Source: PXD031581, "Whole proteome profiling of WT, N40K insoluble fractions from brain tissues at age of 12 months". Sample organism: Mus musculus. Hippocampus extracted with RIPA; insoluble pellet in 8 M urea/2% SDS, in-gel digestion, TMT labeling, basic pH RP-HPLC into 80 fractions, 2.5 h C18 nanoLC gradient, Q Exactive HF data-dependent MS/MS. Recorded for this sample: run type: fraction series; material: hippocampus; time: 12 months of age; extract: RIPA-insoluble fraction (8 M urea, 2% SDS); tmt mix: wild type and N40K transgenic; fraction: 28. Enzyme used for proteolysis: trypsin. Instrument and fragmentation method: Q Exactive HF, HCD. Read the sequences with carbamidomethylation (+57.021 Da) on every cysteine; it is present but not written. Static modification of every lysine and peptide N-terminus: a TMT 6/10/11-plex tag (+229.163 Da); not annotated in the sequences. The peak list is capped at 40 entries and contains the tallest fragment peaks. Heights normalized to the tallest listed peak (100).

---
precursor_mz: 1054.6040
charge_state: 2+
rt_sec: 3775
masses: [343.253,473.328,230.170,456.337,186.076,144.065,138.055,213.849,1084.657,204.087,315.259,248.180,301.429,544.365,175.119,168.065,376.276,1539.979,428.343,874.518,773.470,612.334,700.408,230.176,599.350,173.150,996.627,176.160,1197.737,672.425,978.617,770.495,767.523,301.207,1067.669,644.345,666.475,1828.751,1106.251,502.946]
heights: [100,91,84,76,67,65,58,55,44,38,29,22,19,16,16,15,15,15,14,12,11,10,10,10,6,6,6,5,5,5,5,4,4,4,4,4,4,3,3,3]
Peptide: LIPLTTQAPK, carrying O-linked sugar of composition HexNAc2Hex1 (+568.212 Da) at an undetermined site
Certainty: 90%
Marked peaks: HexNAc fragment = 138.055; HexNAc fragment = 144.065; HexNAc-2H2O = 168.065; HexNAc-H2O = 186.076; HexNAc = 204.087; cleaved tag = 230.170; a(1) = 315.259; b(1) = 343.253; y(1) = 376.276; a(2) = 428.343; b(2) = 456.337; y(2) = 473.328; y(3) = 544.365; PLTTQA internal = 612.334; b(4) = 666.475; y(4) = 672.425; b(5) = 767.523; Y0 2+ = 770.495; y(5) = 773.470; y(6) = 874.518; b(7)-H2O = 978.617; b(7) = 996.627; b(8) = 1067.669; y(8) = 1084.657; y(9) = 1197.737; Y0 = 1539.979